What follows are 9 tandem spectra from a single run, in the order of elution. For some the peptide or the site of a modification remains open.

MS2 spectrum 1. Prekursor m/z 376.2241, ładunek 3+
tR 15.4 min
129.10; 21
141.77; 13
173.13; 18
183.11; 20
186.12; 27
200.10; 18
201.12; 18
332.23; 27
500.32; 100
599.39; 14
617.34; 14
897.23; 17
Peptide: VTAQQVPAK[Carbamidomethyl]K
Estimated confidence: less likely
Precursor neutral mass: 1125.650 Da
Ions assigned: 129.10 [y1-18] | 173.13 [a2] | 183.11 [b2-18] | 200.10 [internal AQ] | 201.12 [b2] | 332.23 [y2] | 500.32 [y4] | 599.39 [y5]

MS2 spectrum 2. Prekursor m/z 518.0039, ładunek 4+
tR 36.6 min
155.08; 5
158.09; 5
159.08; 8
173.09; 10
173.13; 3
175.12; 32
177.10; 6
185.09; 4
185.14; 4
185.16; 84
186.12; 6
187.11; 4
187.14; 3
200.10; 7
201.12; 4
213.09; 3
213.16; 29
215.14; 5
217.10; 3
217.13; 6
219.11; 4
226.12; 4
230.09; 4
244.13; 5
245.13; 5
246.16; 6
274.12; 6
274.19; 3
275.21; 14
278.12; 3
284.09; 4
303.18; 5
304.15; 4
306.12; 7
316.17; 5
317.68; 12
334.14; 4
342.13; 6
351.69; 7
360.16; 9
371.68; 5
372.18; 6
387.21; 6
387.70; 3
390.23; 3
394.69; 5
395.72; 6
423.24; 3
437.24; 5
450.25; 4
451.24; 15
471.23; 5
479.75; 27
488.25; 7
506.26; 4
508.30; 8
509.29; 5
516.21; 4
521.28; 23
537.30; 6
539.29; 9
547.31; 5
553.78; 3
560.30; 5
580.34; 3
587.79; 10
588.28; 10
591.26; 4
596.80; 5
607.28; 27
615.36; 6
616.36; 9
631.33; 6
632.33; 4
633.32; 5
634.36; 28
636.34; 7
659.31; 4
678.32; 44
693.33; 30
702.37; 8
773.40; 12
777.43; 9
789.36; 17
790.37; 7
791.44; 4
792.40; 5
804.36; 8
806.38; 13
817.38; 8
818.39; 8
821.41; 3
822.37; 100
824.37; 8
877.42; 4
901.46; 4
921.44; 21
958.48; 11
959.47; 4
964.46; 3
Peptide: TAIHHAAAQGFSAQADT[Dehydrated]YAR
Estimated confidence: about even
Competing matches: TAIHHAAAQGFSAQAD[Dehydrated]TYAR (less likely)
Precursor neutral mass: 2067.986 Da
Ions assigned for the first candidate: 155.08 [b2-18] | 158.09 [y1-17] | 159.08 [internal SA] | 173.09 [b2] | 175.12 [y1] | 200.10 [internal AQ] | 246.16 [y2] | 304.15 [y5(2+)] | 316.17 [b6(2+)] | 351.69 [b7(2+)] | 387.21 [b8(2+)] | 394.69 [y7-18(2+)] | 423.24 [b4] | 451.24 [b9(2+)] | 471.23 [b10-17(2+)] | 479.75 [b10(2+)] | 488.25 [b15(3+)] | 560.30 [b5] | 587.79 [b12-18(2+)] | 588.28 [b12-17(2+)] | 596.80 [b12(2+)] | 607.28 [y5] | 631.33 [b6] | 632.33 [b13(2+)] | 678.32 [y6] | 702.37 [b7] | 773.40 [b8] | 789.36 [y7-17] | 806.38 [y7] | 822.37 [b17-17(2+)] | 877.42 [y8] | 901.46 [b9] | 958.48 [b10] | 964.46 [y9]

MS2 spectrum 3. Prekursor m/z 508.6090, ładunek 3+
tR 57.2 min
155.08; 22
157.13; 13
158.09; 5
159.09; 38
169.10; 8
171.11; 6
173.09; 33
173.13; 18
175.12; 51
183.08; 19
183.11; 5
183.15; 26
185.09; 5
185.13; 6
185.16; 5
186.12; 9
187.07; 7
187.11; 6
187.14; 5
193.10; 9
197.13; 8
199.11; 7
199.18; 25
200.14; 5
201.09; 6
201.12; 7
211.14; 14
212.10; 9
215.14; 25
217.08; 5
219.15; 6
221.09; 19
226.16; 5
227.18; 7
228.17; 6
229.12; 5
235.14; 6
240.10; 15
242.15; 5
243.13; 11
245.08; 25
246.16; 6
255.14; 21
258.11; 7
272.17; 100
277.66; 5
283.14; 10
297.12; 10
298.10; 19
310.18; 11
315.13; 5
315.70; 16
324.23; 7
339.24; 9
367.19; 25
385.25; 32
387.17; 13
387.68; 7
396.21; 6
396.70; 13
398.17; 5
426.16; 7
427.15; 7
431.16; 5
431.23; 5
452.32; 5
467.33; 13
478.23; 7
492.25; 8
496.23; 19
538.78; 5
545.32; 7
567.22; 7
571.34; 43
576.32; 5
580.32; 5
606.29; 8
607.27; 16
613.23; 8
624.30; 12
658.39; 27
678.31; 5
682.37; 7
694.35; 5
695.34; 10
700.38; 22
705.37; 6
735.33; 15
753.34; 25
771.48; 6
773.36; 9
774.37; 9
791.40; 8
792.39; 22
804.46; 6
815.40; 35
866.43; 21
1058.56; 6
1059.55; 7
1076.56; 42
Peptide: YGVKPILEQQ[Deamidated]GYK
Estimated confidence: highly likely
Precursor error: +1.3 ppm
Explained intensity: 22%
Precursor neutral mass: 1522.805 Da
Ions assigned: 193.10 [a2] | 221.09 [b2] | 310.18 [y2] | 315.13 [internal QQ[Deamidated]G] | 324.23 [internal PIL] | 339.24 [internal KPI] | 367.19 [y3] | 431.23 [b4-17] | 452.32 [internal KPIL] | 478.23 [y4-18] | 496.23 [y4] | 538.78 [y9(2+)] | 607.27 [y5-17] | 624.30 [y5] | 658.39 [b6] | 735.33 [y6-18] | 753.34 [y6] | 771.48 [b7] | 866.43 [y7] | 1058.56 [y9-18] | 1076.56 [y9]

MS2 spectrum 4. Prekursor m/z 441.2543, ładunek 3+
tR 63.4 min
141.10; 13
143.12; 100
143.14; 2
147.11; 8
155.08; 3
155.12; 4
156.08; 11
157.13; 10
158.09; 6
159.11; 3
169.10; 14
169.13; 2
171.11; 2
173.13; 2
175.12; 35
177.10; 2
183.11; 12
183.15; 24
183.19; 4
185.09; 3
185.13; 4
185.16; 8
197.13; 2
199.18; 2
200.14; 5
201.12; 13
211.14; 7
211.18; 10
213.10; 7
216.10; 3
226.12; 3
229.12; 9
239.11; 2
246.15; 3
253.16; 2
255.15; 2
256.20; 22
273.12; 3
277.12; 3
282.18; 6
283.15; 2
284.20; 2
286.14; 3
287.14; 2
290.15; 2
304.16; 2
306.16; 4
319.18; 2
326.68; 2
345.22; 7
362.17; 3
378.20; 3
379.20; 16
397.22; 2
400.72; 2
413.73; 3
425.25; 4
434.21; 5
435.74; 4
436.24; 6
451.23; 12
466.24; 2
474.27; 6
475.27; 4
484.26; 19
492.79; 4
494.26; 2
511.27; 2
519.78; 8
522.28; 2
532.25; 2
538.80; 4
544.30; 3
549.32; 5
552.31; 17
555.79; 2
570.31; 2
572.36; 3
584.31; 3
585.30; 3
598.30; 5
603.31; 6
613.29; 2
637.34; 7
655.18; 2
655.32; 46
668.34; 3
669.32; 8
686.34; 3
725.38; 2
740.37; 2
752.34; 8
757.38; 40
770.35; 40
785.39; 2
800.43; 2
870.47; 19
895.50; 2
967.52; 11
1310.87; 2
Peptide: unknown
Precursor neutral mass: 1320.741 Da

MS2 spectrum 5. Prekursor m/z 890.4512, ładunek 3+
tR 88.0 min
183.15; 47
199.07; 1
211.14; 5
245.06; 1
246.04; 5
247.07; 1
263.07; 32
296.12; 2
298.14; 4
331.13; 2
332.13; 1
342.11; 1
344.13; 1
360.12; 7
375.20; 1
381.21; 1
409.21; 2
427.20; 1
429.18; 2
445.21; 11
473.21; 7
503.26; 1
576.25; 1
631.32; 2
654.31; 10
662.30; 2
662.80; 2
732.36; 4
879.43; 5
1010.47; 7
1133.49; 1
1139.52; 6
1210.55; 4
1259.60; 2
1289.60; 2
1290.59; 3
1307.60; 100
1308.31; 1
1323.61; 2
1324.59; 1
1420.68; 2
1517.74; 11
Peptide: QMVWHAASLKDAGRPC[Carbamidomethyl]LKEAAMAK
Estimated confidence: less likely
Competing matches: GSAQAMLDEVHAGEVDILVGTQMVAK (less likely); AAVAHAETEAGAIDILVNN[Deamidated]SGVSTTQK isolated at M+1 (less likely); AAVAHAETEAGAIDILVN[Deamidated]NSGVSTTQK isolated at M+1 (less likely)
Precursor neutral mass: 2668.332 Da
Ions assigned for the first candidate: 1517.74 [y14]

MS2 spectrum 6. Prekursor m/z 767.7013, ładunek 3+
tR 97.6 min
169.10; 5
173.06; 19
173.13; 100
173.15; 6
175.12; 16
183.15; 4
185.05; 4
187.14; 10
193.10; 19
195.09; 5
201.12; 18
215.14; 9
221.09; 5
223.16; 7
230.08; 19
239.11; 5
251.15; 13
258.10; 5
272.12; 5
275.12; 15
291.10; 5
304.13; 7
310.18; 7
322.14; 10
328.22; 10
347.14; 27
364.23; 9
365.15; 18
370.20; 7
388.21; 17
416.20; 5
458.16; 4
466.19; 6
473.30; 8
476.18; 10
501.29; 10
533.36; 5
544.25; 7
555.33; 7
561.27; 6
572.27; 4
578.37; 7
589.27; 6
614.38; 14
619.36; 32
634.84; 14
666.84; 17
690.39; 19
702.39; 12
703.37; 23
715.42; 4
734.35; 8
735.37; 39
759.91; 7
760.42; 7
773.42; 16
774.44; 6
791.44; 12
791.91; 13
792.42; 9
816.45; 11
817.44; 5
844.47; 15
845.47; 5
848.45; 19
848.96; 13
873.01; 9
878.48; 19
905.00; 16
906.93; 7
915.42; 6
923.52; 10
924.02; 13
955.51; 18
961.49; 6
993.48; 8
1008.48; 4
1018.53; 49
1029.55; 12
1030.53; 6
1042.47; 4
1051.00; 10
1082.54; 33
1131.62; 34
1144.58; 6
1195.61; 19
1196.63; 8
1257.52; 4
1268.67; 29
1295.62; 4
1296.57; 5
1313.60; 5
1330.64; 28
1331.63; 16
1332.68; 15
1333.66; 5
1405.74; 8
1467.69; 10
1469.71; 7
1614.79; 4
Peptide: TVDGVQSFHGEDGQAAFLD[Dehydrated]GLR
Estimated confidence: highly likely
Precursor error: -0.0 ppm
Explained intensity: 25%
Precursor neutral mass: 2300.082 Da
Ions assigned: 173.13 [a2] | 175.12 [y1] | 201.12 [b2] | 272.12 [internal VDG] | 555.33 [y5] | 702.39 [y6] | 734.35 [y14(2+)] | 773.42 [y7] | 844.47 [y8] | 906.93 [y17-17(2+)] | 915.42 [y17(2+)] | 955.51 [y9-17] | 993.48 [y19(2+)] | 1029.55 [y10] | 1042.47 [y20-17(2+)] | 1051.00 [y20(2+)] | 1144.58 [y11] | 1313.60 [y13-17] | 1330.64 [y13] | 1467.69 [y14] | 1614.79 [y15]

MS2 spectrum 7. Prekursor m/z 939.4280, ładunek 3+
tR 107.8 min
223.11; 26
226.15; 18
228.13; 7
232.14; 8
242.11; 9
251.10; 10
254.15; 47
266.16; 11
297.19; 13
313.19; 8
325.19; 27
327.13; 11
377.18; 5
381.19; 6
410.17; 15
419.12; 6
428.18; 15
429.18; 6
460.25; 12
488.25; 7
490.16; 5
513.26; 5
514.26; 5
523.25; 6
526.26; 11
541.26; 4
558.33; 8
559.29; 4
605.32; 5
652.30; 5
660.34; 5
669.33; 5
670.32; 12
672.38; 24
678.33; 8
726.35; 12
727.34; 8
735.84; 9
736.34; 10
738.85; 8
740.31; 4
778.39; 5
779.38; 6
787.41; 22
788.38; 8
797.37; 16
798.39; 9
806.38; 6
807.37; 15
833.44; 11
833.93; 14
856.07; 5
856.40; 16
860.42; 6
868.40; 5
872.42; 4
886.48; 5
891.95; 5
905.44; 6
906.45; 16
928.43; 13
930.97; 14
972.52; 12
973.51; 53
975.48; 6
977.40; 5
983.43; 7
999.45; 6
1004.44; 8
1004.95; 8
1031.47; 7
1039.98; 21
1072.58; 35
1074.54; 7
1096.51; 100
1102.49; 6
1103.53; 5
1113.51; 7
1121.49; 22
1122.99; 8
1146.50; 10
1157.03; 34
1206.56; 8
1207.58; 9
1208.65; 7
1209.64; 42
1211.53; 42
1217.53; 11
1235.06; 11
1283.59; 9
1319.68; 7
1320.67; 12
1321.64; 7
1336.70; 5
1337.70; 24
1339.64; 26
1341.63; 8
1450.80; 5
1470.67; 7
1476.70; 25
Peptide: YSPGVAYAC[Carbamidomethyl]EEIHKDPAMAAEYTSR
Estimated confidence: almost certain
Precursor error: +1.4 ppm
Explained intensity: 44%
Precursor neutral mass: 2815.262 Da
Specificity: one end was not made by the enzyme
Ions assigned: 223.11 [a2] | 228.13 [internal GVA] | 242.11 [internal SPG] | 251.10 [b2] | 254.15 [internal PGV] | 325.19 [internal PGVA] | 381.19 [internal HKD] | 419.12 [internal C[Carbamidomethyl]EE] | 488.25 [internal PGVAY] | 490.16 [internal AC[Carbamidomethyl]EE] | 526.26 [y4] | 559.29 [internal PGVAYA] | 670.32 [y12(2+)] | 726.35 [y6] | 738.85 [y13(2+)] | 779.38 [y7-18] | 797.37 [y7] | 928.43 [y8] | 999.45 [y9] | 1004.44 [y17(2+)] | 1031.47 [y18-17(2+)] | 1039.98 [y18(2+)] | 1096.51 [y10] | 1121.49 [y19(2+)] | 1157.03 [y20(2+)] | 1206.56 [y21(2+)] | 1211.53 [y11] | 1235.06 [y22(2+)] | 1283.59 [y23(2+)] | 1321.64 [y12-18] | 1339.64 [y12] | 1476.70 [y13]

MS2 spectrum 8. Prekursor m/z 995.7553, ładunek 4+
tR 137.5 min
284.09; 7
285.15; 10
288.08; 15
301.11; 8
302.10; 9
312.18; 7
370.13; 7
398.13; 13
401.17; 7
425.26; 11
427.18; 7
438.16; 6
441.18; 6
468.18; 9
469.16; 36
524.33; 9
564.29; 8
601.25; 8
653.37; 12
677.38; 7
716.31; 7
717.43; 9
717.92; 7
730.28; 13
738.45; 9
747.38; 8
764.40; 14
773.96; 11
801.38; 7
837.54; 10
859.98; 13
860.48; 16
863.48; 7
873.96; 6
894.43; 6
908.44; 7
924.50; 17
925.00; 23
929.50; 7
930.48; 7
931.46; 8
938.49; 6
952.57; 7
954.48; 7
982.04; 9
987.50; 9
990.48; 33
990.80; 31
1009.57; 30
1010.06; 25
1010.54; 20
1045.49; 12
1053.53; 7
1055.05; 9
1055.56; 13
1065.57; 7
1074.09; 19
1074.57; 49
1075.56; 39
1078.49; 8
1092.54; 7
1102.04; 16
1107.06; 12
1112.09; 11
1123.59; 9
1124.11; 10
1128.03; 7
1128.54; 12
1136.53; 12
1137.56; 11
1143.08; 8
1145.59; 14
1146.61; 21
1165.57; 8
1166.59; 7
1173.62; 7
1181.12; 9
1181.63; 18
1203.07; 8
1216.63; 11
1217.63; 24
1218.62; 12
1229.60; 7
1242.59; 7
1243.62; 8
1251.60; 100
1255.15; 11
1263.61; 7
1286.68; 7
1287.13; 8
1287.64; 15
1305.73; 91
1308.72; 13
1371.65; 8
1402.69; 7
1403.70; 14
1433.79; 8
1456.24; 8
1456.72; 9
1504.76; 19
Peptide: GNDSVQSLGIVGNETFDVEGIEGDLKPQQDVTLVIHR isolated at M+1
Estimated confidence: about even
Competing matches: GN[Deamidated]DSVQSLGIVGNETFDVEGIEGDLKPQQDVTLVIHR (less likely); GNDSVQSLGIVGN[Deamidated]ETFDVEGIEGDLKPQQDVTLVIHR (less likely)
Precursor neutral mass: 3978.992 Da (M+1 peak)
Ions assigned for the first candidate: 284.09 [internal EGD-18] | 302.10 [internal EGD] | 312.18 [y2] | 401.17 [internal DVEG] | 425.26 [y3] | 524.33 [y4] | 601.25 [b6] | 653.37 [y11(2+)] | 738.45 [y6] | 773.96 [y13(2+)] | 801.38 [b8] | 837.54 [y7] | 859.98 [y15(2+)] | 860.48 [y15(2+)+i] | 924.50 [y16(2+)] | 925.00 [y16(2+)+i] | 952.57 [y8] | 1009.57 [y18(2+)] | 1053.53 [b11-17] | 1065.57 [y19-17(2+)] | 1074.09 [y19(2+)] | 1181.12 [y21(2+)] | 1181.63 [y21(2+)+i] | 1305.73 [y11] | 1433.79 [y12] | 1504.76 [y27(2+)]

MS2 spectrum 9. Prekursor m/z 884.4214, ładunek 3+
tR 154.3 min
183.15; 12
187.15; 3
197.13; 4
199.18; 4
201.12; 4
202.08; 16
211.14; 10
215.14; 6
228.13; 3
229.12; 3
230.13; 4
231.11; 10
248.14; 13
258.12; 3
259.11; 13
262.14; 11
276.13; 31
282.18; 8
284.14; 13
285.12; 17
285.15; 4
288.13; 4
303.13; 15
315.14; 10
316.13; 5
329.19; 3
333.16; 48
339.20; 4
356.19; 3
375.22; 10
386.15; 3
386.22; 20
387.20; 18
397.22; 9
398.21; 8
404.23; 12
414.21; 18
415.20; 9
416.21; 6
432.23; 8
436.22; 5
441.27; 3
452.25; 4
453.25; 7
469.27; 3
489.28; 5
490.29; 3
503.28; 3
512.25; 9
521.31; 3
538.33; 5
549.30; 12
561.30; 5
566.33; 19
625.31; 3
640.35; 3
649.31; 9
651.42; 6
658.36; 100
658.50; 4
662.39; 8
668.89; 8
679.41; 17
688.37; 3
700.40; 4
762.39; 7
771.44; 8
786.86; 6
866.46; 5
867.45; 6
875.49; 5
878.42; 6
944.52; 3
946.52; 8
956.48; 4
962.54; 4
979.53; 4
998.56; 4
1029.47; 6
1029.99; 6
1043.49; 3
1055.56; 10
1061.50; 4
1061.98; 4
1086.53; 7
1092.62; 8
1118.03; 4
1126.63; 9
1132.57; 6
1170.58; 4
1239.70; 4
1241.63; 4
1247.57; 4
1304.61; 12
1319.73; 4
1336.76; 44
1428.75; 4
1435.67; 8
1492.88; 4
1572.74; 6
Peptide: SNTLIGTM[Oxidation]LMHMGDADALLC[Carbamidomethyl]GTVGR isolated at M+1
Estimated confidence: more likely than not
Competing matches: SNTLIGTMLM[Oxidation]HMGDADALLC[Carbamidomethyl]GTVGR isolated at M+1 (less likely)
Precursor neutral mass: 2650.242 Da (M+1 peak)
Ions assigned for the first candidate: 202.08 [b2] | 285.12 [b3-18] | 303.13 [b3] | 398.21 [b4-18] | 416.21 [b4] | 489.28 [y5] | 649.31 [y6] | 762.39 [y7] | 786.86 [y15(2+)] | 875.49 [y8] | 878.42 [p-17(3+)] | 946.52 [y9] | 1061.50 [y20(2+)] | 1118.03 [y21(2+)] | 1132.57 [y11] | 1304.61 [y13] | 1435.67 [y14] | 1572.74 [y15]

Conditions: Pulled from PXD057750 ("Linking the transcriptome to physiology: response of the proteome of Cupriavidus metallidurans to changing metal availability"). Sample organism: Cupriavidus metallidurans CH34. Recorded for this sample: medium: Tris-buffered mineral salt medium with sodium gluconate. Digestion protease: trypsin. Recorded with HCD fragmentation (instrument: Orbitrap Exploris 480).